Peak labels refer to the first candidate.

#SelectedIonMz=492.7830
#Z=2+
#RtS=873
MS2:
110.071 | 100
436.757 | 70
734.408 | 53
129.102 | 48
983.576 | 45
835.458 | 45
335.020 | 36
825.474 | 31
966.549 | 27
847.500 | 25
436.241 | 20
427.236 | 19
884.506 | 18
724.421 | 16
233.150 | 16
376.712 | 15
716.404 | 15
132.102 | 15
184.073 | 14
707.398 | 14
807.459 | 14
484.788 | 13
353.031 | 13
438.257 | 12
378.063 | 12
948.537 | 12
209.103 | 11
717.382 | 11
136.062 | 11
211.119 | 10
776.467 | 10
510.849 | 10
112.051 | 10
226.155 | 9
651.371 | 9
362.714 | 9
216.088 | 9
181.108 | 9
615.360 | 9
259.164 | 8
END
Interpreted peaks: 132.10 y(1); 233.15 y(2); 776.47 y(7); 847.50 y(8); 209.10 b(2); 651.37 b(6); 376.71 b(7) 2+; 427.24 b(8) 2+; 734.41 b(7)-H2O; 835.46 b(8)-H2O; 181.11 a(2); 110.07 imm. H
First choice: HARKTGTTI, 99%
Chemical formula: C41H73N15O13; Calculated mass: 983.5512 Da; Precursor mass error: +0.2 ppm; Intensity explained: 38%; Protein's organism: Homo sapiens; Neutral mass: 983.551 Da

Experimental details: In terms of species, the sample is from Homo sapiens. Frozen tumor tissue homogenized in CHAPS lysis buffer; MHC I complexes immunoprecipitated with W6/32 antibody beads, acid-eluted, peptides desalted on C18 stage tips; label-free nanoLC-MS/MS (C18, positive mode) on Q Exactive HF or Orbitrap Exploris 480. Conditions of this sample: material: lung tumor tissue; clinical group: non-small cell lung carcinoma; extract: MHC class I immunoprecipitation (W6/32), eluted peptides. Prep note: protease digestion skipped.